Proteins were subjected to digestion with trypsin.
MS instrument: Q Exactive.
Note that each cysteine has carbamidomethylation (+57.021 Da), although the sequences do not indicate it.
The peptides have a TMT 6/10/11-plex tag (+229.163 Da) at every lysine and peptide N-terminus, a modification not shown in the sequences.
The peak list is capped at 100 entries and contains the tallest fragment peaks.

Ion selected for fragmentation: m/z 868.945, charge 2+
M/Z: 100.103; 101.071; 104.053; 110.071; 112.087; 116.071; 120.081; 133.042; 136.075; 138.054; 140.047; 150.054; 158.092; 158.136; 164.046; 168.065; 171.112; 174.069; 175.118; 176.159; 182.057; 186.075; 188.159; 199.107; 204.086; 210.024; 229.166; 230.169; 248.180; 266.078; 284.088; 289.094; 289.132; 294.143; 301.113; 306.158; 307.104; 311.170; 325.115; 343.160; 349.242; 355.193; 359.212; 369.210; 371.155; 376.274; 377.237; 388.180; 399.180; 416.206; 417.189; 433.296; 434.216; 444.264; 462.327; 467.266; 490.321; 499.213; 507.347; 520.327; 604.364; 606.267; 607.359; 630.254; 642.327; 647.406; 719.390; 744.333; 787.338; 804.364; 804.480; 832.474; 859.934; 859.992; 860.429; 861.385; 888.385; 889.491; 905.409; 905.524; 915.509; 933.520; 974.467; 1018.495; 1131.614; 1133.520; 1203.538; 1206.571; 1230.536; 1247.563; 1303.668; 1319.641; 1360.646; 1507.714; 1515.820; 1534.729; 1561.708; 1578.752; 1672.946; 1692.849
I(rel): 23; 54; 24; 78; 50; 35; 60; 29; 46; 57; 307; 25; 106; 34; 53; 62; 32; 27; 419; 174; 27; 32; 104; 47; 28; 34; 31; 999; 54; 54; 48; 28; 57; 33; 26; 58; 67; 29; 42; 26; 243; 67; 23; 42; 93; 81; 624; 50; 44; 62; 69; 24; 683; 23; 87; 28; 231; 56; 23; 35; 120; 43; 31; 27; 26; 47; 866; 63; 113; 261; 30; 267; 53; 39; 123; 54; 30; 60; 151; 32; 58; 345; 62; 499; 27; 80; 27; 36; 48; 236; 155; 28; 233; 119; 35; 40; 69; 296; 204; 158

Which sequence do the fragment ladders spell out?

Converting the precursor at m/z 868.945 (2+) to neutral mass gives 1735.875 Da.

y series, reading in from the C-terminus, initial value water plus a proton (19.018):
y1 175.118: +156.100 = R
y2 306.158: +131.040 = M
y3 434.216: +128.058 = Q
y5 606.267: +172.051 = a gap that may be D + G (this step gives no order)
y7 804.364: +198.097 = a gap that may be P + T (this step gives no order)
y8 905.409: +101.045 = T
y9 1018.495: +113.086 = L/I
y10 1133.520: +115.025 = D
y11 1247.563: +114.043 = N
y12 1360.646: +113.083 = L/I
What is left from the last y ion to MH+: 376.24 = F with the terminal +229.16

Reading the b ions from the N-terminus, with a proton (1.007) as the start:
b1 377.237: +376.230 = F with the terminal +229.16
b2 490.321: +113.084 = L/I
b3 604.364: +114.043 = N
b4 719.390: +115.026 = D
b5 832.474: +113.084 = L/I
b6 933.520: +101.046 = T
b8 1131.614: +198.094 = a gap that may be P + T (this step gives no order)
b10 1303.668: +172.054 = a gap that may be D + G (this step gives no order)
MH+ - H2O - last b ion: 415.20 = a gap that this step does not resolve

These steps get as far as FLNDLT<gap 198.094><gap 172.054>QMR, leaving the gaps open. Leu and Ile weigh the same, so both are written L.

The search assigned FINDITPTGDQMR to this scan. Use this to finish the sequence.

- PT: calculated 198.100, observed 198.094
- GD: calculated 172.048, observed 172.054
Calculated mass 1735.877 Da; observed 1735.875 Da.

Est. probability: 99%
Peaks accounted for:
mz,ion
101.07,immonium Q
104.05,immonium M
112.09,immonium R-NH3
120.08,immonium F
158.09,y1-NH3
171.11,int(TP-CO)
175.12,y1
199.11,int(TP)
230.17,cleaved tag
289.13,y2-NH3
301.11,int(GDQ)
306.16,y2
343.16,int(IND)
349.24,a1
371.16,int(PTGD)
377.24,b1
416.21,y3-H2O
417.19,y3-NH3
434.22,y3
462.33,a2
490.32,b2
499.21,int(PTGDQ)
604.36,b3
606.27,y5
630.25,int(PTGDQM)
719.39,b4
787.34,y7-NH3
804.36,y7
804.48,a5
832.47,b5
859.93,precursor-H2O 2+
860.43,precursor-NH3 2+
888.39,y8-NH3
905.41,y8
905.52,a6
915.51,b6-H2O
933.52,b6
1018.50,y9
1131.61,b8
1133.52,y10
1230.54,y11-NH3
1247.56,y11
1303.67,b10
1360.65,y12